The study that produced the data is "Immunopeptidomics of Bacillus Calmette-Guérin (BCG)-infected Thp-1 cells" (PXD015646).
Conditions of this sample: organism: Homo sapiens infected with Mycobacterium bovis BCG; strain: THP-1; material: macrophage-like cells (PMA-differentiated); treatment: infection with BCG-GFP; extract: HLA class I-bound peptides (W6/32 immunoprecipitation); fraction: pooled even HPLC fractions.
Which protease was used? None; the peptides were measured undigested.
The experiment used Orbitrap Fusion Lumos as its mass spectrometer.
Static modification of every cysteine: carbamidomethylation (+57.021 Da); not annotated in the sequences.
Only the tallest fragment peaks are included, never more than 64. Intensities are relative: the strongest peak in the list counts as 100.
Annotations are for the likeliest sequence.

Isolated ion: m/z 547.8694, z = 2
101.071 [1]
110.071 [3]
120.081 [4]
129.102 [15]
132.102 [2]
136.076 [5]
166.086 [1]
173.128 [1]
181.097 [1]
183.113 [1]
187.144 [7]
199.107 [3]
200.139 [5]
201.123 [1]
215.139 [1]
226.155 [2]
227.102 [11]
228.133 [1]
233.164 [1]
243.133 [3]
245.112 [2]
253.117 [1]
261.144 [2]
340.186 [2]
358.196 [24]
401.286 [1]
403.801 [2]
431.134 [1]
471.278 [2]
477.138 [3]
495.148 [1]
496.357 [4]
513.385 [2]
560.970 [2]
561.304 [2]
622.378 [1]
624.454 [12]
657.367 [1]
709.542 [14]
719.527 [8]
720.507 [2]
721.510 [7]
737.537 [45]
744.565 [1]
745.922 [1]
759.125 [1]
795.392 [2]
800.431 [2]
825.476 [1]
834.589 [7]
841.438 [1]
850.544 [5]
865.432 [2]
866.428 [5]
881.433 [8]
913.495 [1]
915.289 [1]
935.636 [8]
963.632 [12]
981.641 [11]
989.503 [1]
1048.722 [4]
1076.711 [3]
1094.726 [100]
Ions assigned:
1094.73	parent
737.54	b6
358.20	y3
709.54	a6
624.45	b5
963.63	b8
935.64	a8
719.53	b6-18
834.59	b7
496.36	b4
243.13	y2-18
471.28	y4
132.10	y1
340.19	y3-18
720.51	b6-17
261.14	y2
Putative peptide: RLLIKLPEL, probability 0.99
Modifications: none; Molecular formula: C52H95N13O12; Monoisotopic mass: 1093.7223 Da; Intensity explained: 63%; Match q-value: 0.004; Source protein: Signal transducer and activator of transcription 4 (STAT4, Q14765); Protein positions: 345-353; Measured neutral mass: 1093.724 Da; Stretches of unproven order: R1-I4